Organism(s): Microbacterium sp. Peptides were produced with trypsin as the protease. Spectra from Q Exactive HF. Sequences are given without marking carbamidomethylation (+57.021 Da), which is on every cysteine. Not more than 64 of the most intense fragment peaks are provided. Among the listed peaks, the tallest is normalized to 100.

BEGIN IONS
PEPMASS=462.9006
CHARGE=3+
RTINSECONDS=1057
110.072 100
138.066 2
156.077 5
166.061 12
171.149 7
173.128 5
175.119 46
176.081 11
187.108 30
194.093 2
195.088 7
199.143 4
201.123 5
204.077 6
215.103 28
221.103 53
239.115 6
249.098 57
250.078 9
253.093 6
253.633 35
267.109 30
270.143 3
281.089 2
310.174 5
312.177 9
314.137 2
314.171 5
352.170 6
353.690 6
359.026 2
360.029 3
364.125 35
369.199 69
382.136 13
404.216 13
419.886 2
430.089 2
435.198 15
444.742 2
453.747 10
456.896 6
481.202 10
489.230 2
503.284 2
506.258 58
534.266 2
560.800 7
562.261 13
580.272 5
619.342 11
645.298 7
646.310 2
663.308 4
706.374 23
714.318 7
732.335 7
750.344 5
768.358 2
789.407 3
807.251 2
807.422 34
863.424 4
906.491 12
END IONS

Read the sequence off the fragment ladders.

Precursor m/z 462.9006, charge 3+, neutral mass 1385.680 Da.

y series, C-terminal end first, starting from the mass of water plus a proton (19.018):
y1 175.119: +156.101 = R
y2 312.177: +137.058 = H
y3 369.199: +57.022 = G
y4 506.258: +137.059 = H
y5 619.342: +113.084 = L/I
y6 706.374: +87.032 = S
y7 807.422: +101.048 = T
y8 906.491: +99.069 = V
Beyond the last y ion, up to the whole peptide (MH+): 480.20 = an unassigned stretch

Starting from a proton (1.007), the b series reads from the N-terminus:
b2 267.109: +266.102 = maybe E + H; order not shown
b3 382.136: +115.027 = D
b4 481.202: +99.066 = V
b5 580.272: +99.070 = V
b7 768.358: +188.086 = maybe S + T; order not shown

Partial sequence: [266.102]DVVTSLHGHR. L = Leu or Ile.

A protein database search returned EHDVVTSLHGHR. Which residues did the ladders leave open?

The gap of 266.102 is EH, calculated 266.102.
The whole peptide comes to 1385.680 Da, against 1385.680 measured.

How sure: 0.99
Peak assignments: y1 at 175.12 | y2 at 312.18 | y3 at 369.20 | y4 at 506.26 | y4^2+ at 253.63 | y5 at 619.34 | y5^2+ at 310.17 | y6 at 706.37 | y6^2+ at 353.69 | y7 at 807.42 | y7^2+ at 404.22 | y8 at 906.49 | y8^2+ at 453.75 | y9^2+ at 503.28 | y10^2+ at 560.80 | y11^3+ at 419.89 | b2 at 267.11 | b3 at 382.14 | b4 at 481.20 | b5 at 580.27 | b7 at 768.36 | y3-NH3 at 352.17 | y4-NH3 at 489.23 | y7-H2O at 789.41 | y8-H2O^2+ at 444.74 | b2-H2O at 249.10 | b3-H2O at 364.13 | b5-H2O at 562.26 | b6-H2O at 663.31 | b7-H2O at 750.34 | b8-H2O at 863.42 | a2 at 239.12 | precursor-H2O^3+ at 456.90 | internal-VV-CO at 171.15 | internal-VT-CO at 173.13 | internal-DV-CO at 187.11 | internal-HG at 195.09 | internal-VV at 199.14 | internal-VT at 201.12 | internal-DV at 215.10 | internal-HD at 253.09 | internal-DVV at 314.17 | immonium H at 110.07